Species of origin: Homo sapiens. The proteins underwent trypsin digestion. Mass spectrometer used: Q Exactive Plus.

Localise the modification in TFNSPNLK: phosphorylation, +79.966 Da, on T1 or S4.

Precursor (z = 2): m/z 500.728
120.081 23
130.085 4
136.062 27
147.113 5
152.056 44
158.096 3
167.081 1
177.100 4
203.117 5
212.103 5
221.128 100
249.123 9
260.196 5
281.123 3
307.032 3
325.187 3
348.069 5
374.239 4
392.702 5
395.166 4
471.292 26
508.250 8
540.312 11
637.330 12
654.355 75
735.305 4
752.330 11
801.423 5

When tested against b2 at 249.123 and y6 at 752.330, the placement at S4 holds and the placement at T1 does not. S4 is the modified position, so the peptide reads TFNS(ph)PNLK.

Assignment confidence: secure, 99%
Fragment annotation:
221.13 → a2
654.36 → y6-H3PO4
471.29 → y4
120.08 → immonium F
752.33 → y6
540.31 → y5-H3PO4
249.12 → b2
147.11 → y1
801.42 → y7-H3PO4
212.10 → internal-PN
260.20 → y2
130.09 → y1-NH3
735.31 → y6-NH3
374.24 → y3
325.19 → internal-PNL